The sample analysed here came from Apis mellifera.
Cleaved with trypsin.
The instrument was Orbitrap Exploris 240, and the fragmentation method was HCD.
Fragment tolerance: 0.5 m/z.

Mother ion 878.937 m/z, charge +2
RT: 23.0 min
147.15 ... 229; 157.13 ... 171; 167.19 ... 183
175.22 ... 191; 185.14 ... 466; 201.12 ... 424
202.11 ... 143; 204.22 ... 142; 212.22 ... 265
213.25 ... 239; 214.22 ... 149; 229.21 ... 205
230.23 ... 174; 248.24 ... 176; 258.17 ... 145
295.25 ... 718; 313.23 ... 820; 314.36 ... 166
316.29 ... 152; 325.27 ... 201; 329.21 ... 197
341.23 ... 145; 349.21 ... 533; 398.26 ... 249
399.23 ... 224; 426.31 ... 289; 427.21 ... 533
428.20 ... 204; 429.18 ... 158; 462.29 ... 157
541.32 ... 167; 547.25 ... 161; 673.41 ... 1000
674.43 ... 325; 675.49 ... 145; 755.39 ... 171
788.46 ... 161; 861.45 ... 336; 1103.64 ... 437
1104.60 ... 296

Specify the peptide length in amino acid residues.
16 residues in total.

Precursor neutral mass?
Evaluating 2 × (m/z − 1.00728) gives 1755.859 Da.

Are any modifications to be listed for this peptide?
No, there is none to report.

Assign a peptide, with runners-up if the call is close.
1. DIPSQISNNDPNITTK (prob. 0.99)

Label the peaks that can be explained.
  147.15 y(1)
  201.12 a(2)
  229.21 b(2)
  248.24 y(2)
  349.21 y(3)
  462.29 y(4)
  541.32 b(5)
  673.41 y(6)
  674.43 y(6) 13C
  788.46 y(7)
  1103.64 y(10)
  1104.60 y(10) 13C

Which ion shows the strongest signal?
m/z 673.41 represents y(6), namely the last 6 residues (PNITTK), charge 1+.

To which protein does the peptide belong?
Sortilin-related receptor (408987, A0A7M7H280), residues 73 to 88.

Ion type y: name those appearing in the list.
y1, y2, y3, y4, y6, y7 and y10.

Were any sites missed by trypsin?
Missed cleavages: none.